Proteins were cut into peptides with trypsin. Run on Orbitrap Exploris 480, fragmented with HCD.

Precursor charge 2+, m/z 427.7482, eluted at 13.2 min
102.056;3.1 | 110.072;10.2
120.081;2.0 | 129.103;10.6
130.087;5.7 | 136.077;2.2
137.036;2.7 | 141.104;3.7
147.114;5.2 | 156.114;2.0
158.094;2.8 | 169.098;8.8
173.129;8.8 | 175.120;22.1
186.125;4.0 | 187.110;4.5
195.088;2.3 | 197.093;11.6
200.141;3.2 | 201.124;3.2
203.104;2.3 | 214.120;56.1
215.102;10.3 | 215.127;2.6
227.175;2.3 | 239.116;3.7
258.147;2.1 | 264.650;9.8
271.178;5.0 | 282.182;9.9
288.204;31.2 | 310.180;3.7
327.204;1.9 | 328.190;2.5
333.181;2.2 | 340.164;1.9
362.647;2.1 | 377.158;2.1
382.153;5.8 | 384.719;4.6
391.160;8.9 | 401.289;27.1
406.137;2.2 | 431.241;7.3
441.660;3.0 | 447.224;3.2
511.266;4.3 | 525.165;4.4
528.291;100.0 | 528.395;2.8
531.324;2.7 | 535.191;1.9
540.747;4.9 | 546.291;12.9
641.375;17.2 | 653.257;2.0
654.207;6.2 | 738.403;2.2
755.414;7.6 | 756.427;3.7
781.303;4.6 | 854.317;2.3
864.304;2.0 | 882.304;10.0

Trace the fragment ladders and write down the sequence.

The precursor, m/z 427.7482 with charge state 2+, has neutral mass 853.482 Da.

y series, C-terminal end first, starting from the mass of water plus a proton (19.018):
y1 175.120: +156.102 = R
y ion 431.241: +256.121 = maybe Q + Q
y ion 528.291: +97.050 = P
y ion 641.375: +113.084 = L/I
y ion 755.414: +114.039 = N
Taking the last y ion from MH+ leaves 99.08 = V

b series, N-terminal end first, starting from the mass of a proton (1.007):
b2 214.120: +213.113 = maybe G + R, or N + V; order not shown
b3 327.204: +113.084 = L/I

These steps get as far as VNLP(256.121 Da)R, leaving the gaps open. Any L could be I.

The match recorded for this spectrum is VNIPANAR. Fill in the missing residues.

ANA weighs 256.117, for the gap of 256.121.
Its calculated mass is 853.477 Da, and the precursor gives 853.482.

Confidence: 99%
Assignments:
175.120,y1
431.241,y4
528.291,y5
264.650,y5^2
641.375,y6
755.414,y7
214.120,b2
327.204,b3
158.094,y1-17
511.266,y5-17
197.093,b2-17
310.180,b3-17
186.125,a2
141.104,internal PA-28
169.098,internal PA
282.182,internal IPA